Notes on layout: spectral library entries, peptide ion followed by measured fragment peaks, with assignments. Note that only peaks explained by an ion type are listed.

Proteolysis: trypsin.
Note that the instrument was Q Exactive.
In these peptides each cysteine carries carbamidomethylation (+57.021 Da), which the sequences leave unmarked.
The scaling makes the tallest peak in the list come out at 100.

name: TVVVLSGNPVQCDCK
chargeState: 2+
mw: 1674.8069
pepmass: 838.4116
129.103 4 = y1-H2O
147.113 6 = y1
171.150 6 = int VV-CO
173.128 36 = a2
199.145 7 = int VV
201.124 81 = b2
300.192 100 = b3
307.143 9 = y2
399.259 58 = b4
582.202 36 = y4
710.262 27 = y5
906.379 71 = y7
1020.426 13 = y8
1077.453 38 = y9
1164.479 97 = y10
1277.558 69 = y11
1376.634 26 = y12
Certainty: 99%